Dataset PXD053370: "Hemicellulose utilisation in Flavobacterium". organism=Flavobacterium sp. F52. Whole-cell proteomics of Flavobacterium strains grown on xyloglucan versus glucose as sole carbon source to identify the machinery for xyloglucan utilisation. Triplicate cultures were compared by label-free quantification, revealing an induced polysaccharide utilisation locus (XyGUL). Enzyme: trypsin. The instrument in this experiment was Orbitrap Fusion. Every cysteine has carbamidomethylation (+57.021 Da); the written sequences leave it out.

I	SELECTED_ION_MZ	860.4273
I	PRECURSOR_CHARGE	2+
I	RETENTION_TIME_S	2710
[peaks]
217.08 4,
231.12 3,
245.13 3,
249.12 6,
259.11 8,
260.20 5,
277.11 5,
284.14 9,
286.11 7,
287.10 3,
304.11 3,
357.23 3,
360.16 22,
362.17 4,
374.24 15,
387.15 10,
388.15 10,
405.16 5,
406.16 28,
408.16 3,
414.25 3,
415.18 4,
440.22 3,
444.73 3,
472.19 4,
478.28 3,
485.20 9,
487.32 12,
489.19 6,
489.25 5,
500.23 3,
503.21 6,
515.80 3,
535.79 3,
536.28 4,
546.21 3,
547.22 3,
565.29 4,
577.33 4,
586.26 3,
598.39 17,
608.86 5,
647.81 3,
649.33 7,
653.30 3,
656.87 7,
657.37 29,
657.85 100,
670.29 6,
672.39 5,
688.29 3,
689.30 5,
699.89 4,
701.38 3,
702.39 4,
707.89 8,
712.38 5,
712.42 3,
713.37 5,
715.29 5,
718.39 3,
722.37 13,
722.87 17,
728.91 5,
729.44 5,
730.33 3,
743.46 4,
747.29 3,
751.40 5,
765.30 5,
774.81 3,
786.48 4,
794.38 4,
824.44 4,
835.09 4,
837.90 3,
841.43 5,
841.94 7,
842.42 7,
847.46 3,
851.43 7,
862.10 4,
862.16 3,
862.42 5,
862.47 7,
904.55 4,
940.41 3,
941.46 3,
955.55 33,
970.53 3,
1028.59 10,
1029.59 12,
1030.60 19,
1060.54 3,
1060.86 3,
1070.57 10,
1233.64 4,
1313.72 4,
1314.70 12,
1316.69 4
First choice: EFEPFDPEELINKL (0.99)
Modified residues: none | Explained intensity: 49% | Bond coverage: 9 of 13 | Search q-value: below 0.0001 | Precursor neutral mass: 1718.840 Da
Assignments: y11++ 657.85, y8 955.55, b3 406.16, int. PFD 360.16, y12++ iso1 722.87, y3 374.24, y12++ 722.37, y4 487.32, y11 1314.70, y9 1070.57, b3-H2O 388.15, b4-H2O 485.20, b2-H2O 259.11, y11-NH3++ 649.33, prec-H2O++ 851.43, a2 249.12, b4 503.21, b6 765.30, y2 260.20, int. PFDPEE 715.29, b2 277.11, y12-H2O++ 713.37, y6 729.44, y6-NH3 712.42, int. PF 245.13, y9++ 535.79, b6-H2O 747.29, y8++ 478.28